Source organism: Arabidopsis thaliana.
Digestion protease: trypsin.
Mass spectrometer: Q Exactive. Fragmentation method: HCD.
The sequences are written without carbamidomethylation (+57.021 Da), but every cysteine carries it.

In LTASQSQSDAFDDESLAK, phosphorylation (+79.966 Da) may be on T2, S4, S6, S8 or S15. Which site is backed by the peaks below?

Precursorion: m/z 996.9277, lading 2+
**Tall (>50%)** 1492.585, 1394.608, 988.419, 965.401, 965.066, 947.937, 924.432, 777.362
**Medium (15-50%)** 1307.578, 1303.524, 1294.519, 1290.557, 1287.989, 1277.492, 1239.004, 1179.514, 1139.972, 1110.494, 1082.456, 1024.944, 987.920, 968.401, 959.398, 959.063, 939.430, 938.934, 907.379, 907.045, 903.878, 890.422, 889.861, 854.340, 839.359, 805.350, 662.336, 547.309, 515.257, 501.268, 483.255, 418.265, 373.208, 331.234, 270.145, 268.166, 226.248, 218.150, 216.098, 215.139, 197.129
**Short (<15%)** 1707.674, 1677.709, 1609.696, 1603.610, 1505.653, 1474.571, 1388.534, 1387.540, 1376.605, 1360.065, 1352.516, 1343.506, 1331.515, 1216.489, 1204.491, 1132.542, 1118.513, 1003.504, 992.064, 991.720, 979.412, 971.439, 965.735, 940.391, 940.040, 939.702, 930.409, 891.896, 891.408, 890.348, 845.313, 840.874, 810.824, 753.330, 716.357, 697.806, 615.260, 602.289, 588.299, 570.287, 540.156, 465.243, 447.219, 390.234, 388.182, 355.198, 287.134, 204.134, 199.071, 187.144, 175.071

LTASQSQS(+79.97)DAFDDESLAK, with S8 as the site. Placement on S8 fits b6 at 588.299, b7 at 716.357 and y11 at 1277.492; placement on S6 does not. Compatible with b5 at 501.268, y11 at 1277.492 and y13 at 1492.585: S8. Not compatible: S4. S8 fits b2 at 215.139, y11 at 1277.492 and y13 at 1492.585; the alternative, T2, fails to.

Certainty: 0.99
Annotated peaks: [(218.150, "y2"), (331.234, "y3"), (418.265, "y4"), (547.309, "y5"), (662.336, "y6"), (777.362, "y7"), (924.432, "y8"), (1110.494, "y10"), (1277.492, "y11"), (1492.585, "y13"), (810.824, "y14++"), (1707.674, "y15"), (854.340, "y15++"), (889.861, "y16++"), (940.391, "y17++"), (215.139, "b2"), (373.208, "b4"), (501.268, "b5"), (588.299, "b6"), (716.357, "b7"), (1216.489, "b11"), (1331.515, "b12"), (1179.514, "y11-H3PO4"), (1307.578, "y12-H3PO4"), (1387.540, "y12-H2O"), (1388.534, "y12-NH3"), (1394.608, "y13-H3PO4"), (1474.571, "y13-H2O"), (697.806, "y13-H3PO4++"), (1603.610, "y14-NH3"), (1609.696, "y15-H3PO4"), (805.350, "y15-H3PO4++"), (840.874, "y16-H3PO4++"), (197.129, "b2-H2O"), (268.166, "b3-H2O"), (355.198, "b4-H2O"), (483.255, "b5-H2O"), (570.287, "b6-H2O"), (971.439, "b10-H3PO4"), (1118.513, "b11-H3PO4"), (1677.709, "b16-H3PO4"), (187.144, "a2"), (1303.524, "a12"), (947.937, "precursor-H3PO4++"), (987.920, "precursor-H2O++"), (988.419, "precursor-NH3++"), (216.098, "internal SQ"), (287.134, "internal ASQ"), (388.182, "internal TASQ")]